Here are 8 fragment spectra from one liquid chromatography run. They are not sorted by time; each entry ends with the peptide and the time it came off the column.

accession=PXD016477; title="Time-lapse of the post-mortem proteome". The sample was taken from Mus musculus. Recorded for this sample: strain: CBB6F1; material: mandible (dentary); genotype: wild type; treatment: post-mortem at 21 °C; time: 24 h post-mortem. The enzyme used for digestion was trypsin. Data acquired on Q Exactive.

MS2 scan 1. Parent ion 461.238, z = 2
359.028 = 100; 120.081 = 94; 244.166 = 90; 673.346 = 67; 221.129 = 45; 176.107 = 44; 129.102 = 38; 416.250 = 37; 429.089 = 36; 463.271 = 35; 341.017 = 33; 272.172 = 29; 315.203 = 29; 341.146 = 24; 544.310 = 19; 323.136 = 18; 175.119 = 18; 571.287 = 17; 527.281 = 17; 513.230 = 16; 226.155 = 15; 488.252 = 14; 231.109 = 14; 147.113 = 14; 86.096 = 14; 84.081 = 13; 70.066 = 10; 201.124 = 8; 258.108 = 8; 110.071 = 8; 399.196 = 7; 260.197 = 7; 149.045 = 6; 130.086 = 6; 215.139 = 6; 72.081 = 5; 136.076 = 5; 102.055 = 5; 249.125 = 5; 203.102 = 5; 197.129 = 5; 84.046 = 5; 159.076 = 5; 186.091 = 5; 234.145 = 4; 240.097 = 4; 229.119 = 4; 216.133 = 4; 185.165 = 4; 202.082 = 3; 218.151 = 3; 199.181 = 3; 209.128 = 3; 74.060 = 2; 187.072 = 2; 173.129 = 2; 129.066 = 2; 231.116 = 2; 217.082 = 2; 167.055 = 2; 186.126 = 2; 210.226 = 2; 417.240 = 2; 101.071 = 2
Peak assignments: 70.066 is immonium P, 74.060 is immonium T, 84.081 is immonium K-17, 101.071 is immonium Q, 102.055 is immonium E, 120.081 is immonium F, 129.102 is y1-18, 130.086 is y1-17, 147.113 is y1, 221.129 is a2, 226.155 is y2-18, 240.097 is internal-EQ-18, 244.166 is y2, 249.125 is b2, 258.108 is internal-EQ, 315.203 is y3, 416.250 is y4, 527.281 is y5-17, 544.310 is y5, 673.346 is y6
Best candidate: FTEQTAPK (prob. 0.99)
Elution time: 34.5 minutes

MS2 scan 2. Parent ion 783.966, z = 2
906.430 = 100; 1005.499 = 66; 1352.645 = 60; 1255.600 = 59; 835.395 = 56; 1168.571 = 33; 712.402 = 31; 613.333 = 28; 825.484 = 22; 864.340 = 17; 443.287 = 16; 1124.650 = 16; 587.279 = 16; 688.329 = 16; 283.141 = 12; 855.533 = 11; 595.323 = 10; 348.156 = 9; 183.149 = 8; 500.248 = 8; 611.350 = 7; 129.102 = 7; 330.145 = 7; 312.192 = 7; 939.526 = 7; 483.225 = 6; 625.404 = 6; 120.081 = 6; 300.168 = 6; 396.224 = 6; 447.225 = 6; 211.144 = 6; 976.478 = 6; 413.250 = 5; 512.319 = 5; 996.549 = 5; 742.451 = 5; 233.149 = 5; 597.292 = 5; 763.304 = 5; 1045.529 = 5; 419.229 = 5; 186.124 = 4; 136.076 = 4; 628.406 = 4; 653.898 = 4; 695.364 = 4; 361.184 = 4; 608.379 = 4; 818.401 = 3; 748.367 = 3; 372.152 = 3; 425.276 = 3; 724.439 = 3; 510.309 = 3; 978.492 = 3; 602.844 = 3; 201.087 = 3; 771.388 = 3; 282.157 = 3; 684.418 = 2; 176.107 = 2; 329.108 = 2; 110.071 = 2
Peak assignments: 201.087 is b2, 233.149 is y2, 300.168 is internal-NGK, 312.192 is internal-PIT, 372.152 is b4, 413.250 is b8^2, 425.276 is y4-18, 443.287 is y4, 483.225 is b5-17, 500.248 is b5, 595.323 is b6-18, 602.844 is b12-17^2, 611.350 is b12^2, 613.333 is b6, 628.406 is y6, 712.402 is b7, 724.439 is y7-18, 742.451 is y7, 825.484 is b8, 855.533 is y8, 939.526 is b9, 996.549 is b10, 1124.650 is b11
Best candidate: AENGKLVINGKPITI (prob. 0.99)
Elution time: 75.0 minutes

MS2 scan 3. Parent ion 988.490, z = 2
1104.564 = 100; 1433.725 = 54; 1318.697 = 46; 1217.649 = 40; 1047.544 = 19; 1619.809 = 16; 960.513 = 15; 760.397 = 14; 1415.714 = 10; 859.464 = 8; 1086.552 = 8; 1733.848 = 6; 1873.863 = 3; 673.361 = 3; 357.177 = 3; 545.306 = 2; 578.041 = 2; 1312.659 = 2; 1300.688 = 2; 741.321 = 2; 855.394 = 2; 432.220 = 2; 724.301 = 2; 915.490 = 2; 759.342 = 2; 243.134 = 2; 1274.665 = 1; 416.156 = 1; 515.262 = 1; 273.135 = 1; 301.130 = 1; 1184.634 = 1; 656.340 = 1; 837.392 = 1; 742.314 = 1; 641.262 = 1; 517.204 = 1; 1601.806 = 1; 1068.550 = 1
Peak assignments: 243.134 is b2, 273.135 is internal-NW-28, 301.130 is internal-NW, 357.177 is b3, 416.156 is internal-NWD, 432.220 is y3, 517.204 is internal-NWDT, 545.306 is y4, 641.262 is b5-17, 656.340 is y5-17, 673.361 is y5, 741.321 is b6-18, 760.397 is y6, 855.394 is b7-17, 859.464 is y7, 960.513 is y8, 1047.544 is y9, 1086.552 is y10-18, 1104.564 is y10, 1217.649 is y11, 1300.688 is y12-18, 1318.697 is y12, 1415.714 is y13-18, 1433.725 is y13, 1601.806 is y14-18, 1619.809 is y14, 1733.848 is y15
Best candidate: LENWDTLGSTVSQLQER (prob. 0.99)
Elution time: 91.0 minutes

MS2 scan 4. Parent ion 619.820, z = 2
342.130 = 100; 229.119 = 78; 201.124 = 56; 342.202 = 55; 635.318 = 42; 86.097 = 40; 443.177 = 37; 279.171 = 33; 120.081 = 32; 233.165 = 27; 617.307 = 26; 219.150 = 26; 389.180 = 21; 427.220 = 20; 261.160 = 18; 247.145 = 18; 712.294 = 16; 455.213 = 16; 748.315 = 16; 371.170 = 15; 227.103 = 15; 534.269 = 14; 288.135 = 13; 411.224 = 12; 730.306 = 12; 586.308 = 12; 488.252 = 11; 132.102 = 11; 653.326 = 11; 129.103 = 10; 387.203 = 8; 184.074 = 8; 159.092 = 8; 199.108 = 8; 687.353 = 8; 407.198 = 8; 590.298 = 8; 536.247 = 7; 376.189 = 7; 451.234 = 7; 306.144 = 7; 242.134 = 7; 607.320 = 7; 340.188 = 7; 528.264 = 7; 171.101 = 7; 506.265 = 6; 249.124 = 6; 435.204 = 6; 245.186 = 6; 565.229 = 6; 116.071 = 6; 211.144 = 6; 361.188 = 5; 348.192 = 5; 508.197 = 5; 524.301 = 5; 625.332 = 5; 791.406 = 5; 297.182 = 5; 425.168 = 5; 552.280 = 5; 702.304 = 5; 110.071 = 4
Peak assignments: 86.097 is immonium L/I, 120.081 is immonium F, 132.102 is y1, 219.150 is a2, 245.186 is y2, 247.145 is b2, 288.135 is internal-FGT-18, 306.144 is internal-FGT, 342.130 is internal-PED, 342.202 is y3-18, 443.177 is internal-TPED, 451.234 is b4, 455.213 is internal-PEDI, 534.269 is b5-18, 552.280 is b5, 586.308 is y5, 625.332 is a6, 635.318 is b6-18, 653.326 is b6, 687.353 is y6
Best candidate: FVFGTTPEDIL (prob. 0.99)
Elution time: 113.2 minutes

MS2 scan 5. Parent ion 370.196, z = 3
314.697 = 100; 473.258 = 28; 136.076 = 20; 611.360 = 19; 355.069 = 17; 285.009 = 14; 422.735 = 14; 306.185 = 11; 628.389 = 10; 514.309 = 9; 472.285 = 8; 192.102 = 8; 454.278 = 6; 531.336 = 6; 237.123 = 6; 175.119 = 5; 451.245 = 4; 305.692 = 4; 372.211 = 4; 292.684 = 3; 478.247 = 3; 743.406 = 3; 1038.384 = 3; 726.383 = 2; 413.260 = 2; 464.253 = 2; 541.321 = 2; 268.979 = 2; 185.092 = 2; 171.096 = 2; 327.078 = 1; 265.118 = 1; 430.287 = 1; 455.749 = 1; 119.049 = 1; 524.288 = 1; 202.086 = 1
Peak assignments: 136.076 is immonium Y, 175.119 is y1, 237.123 is a2, 265.118 is b2, 305.692 is y5-18^2, 306.185 is y5-17^2, 314.697 is y5^2, 372.211 is y6^2, 413.260 is y3-17, 422.735 is y7^2, 430.287 is y3, 454.278 is internal-PTVR, 464.253 is y8-18^2, 473.258 is y8^2, 514.309 is y4-17, 531.336 is y4, 611.360 is y5-17, 628.389 is y5, 726.383 is y6-17
Best candidate: YTTDPTVRR (prob. 0.99)
Elution time: 34.8 minutes

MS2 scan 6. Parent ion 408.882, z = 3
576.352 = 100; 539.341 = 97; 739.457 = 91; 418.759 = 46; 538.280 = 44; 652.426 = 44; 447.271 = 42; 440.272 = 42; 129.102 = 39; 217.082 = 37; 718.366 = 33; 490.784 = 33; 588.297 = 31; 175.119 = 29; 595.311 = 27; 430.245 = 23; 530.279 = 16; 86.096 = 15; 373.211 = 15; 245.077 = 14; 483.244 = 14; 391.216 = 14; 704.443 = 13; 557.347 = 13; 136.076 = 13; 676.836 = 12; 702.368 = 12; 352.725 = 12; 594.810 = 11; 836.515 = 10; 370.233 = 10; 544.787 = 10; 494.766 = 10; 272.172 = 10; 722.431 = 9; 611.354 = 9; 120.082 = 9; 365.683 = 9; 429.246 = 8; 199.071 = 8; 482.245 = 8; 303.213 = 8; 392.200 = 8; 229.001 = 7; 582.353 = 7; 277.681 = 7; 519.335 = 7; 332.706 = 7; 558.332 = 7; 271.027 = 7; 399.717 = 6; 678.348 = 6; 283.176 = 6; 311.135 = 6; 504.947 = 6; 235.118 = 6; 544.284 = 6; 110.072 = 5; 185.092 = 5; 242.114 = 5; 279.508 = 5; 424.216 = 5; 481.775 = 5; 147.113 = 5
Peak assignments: 86.096 is immonium L/I, 110.072 is immonium H, 129.102 is y1-18, 147.113 is y1, 185.092 is internal-PS, 217.082 is a2, 242.114 is internal-SGP, 245.077 is b2, 303.213 is y2, 370.233 is y6^2, 418.759 is y7^2, 440.272 is y3, 447.271 is y8^2, 481.775 is y9-18^2, 490.784 is y9^2, 539.341 is y4, 652.426 is y5, 722.431 is y6-17, 739.457 is y6, 836.515 is y7
Best candidate: DESGPSIVHRK (prob. 0.99)
Elution time: 33.7 minutes

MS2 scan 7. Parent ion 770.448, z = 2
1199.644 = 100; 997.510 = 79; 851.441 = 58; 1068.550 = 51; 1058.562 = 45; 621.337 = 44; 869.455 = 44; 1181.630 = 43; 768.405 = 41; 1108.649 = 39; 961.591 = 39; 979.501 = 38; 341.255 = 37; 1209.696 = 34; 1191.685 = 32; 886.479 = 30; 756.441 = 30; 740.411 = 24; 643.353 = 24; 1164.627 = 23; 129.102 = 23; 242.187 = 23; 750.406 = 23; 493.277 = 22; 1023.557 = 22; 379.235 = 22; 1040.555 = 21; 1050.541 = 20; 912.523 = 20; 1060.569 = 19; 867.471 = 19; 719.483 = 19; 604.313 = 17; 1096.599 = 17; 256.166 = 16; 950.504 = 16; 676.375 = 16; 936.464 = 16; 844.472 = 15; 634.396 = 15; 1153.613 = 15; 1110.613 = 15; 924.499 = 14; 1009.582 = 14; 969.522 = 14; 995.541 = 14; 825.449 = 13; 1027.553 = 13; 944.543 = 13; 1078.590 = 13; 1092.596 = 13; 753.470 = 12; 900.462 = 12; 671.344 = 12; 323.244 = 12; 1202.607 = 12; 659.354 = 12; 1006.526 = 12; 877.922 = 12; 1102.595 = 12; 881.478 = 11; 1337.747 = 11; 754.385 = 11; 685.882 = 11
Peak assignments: 242.187 is b2, 323.244 is b3-18, 341.255 is b3, 379.235 is internal-PPAI, 493.277 is internal-PPAIN, 621.337 is internal-PPAINQ, 719.483 is b7, 944.543 is b9-17, 961.591 is b9, 1102.595 is y10, 1108.649 is b10, 1181.630 is y11-18, 1191.685 is b11-18, 1199.644 is y11, 1209.696 is b11, 1337.747 is b12
Best candidate: LKVPPAINQFTQAL (prob. 0.99)
Elution time: 101.8 minutes

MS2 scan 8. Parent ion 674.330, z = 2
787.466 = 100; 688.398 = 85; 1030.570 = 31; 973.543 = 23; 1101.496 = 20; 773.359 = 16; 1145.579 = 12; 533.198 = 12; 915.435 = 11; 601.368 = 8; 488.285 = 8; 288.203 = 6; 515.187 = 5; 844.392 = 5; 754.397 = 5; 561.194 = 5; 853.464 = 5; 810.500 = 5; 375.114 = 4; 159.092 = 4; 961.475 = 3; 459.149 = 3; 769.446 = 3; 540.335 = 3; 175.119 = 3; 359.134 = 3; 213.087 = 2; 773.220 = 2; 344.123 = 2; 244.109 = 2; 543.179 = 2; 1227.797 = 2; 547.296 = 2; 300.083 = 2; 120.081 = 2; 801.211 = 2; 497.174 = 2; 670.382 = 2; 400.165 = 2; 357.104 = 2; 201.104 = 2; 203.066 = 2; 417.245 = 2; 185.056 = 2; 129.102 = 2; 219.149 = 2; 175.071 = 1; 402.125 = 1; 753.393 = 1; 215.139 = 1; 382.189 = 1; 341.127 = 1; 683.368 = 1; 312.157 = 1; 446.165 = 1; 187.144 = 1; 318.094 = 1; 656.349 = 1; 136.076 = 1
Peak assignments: 159.092 is immonium W, 175.071 is a2, 175.119 is y1, 185.056 is b2-18, 203.066 is b2, 244.109 is internal-GW, 288.203 is y2, 300.083 is b3-18, 318.094 is b3, 357.104 is b4-18, 359.134 is internal-DGW, 375.114 is b4, 417.245 is y3, 446.165 is internal-SDGW, 488.285 is y4, 533.198 is a5, 543.179 is b5-18, 561.194 is b5, 601.368 is y5, 670.382 is y6-18, 688.398 is y6, 787.466 is y7, 973.543 is y8, 1030.570 is y9
Best candidate: DSDGWVSLAELR (prob. 0.99)
Elution time: 95.8 minutes